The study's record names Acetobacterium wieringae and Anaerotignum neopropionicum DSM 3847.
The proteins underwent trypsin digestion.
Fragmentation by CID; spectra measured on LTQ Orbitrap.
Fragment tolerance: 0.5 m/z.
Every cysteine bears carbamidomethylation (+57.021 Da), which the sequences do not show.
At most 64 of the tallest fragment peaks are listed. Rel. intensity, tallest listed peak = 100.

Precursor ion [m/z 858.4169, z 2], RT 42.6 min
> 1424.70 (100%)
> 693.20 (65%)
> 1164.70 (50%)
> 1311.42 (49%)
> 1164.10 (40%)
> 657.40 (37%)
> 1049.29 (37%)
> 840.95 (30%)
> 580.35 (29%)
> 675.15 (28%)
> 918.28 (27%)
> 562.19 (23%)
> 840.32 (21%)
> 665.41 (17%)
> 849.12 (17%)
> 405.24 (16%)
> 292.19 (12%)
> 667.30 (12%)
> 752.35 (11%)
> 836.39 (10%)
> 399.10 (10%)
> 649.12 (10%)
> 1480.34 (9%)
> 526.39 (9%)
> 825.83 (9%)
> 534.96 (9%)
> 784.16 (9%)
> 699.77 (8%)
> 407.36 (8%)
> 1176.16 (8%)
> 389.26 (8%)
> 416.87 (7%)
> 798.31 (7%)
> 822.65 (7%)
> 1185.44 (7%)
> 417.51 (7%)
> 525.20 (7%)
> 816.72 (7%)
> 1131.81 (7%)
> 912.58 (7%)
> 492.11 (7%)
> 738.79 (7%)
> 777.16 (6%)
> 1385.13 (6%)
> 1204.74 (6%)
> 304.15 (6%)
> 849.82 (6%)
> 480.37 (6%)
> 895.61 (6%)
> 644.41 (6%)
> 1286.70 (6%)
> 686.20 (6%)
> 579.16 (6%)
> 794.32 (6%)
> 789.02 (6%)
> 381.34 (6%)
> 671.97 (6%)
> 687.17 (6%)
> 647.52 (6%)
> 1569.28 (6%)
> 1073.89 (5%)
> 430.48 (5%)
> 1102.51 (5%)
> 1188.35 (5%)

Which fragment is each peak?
[(1424.70, "y12"), (1164.70, "y10"), (1311.42, "y11"), (1049.29, "y9"), (918.28, "y8"), (849.12, "parent-H2O(2+)"), (405.24, "b3"), (292.19, "b2"), (667.30, "b5"), (649.12, "b5-H2O"), (798.31, "b6"), (1185.44, "b9"), (525.20, "y9(2+)"), (777.16, "y13(2+)"), (1286.70, "b10"), (430.48, "y4")]

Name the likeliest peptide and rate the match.
YQLFDMEEETVLAK, 99%

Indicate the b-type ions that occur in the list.
b2, b3, b5, b6, b9 and b10.

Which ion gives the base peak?
The peak at m/z 1424.70 is y12: the last 12 residues (LFDMEEETVLAK), charge 1+.

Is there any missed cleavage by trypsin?
Count: 0.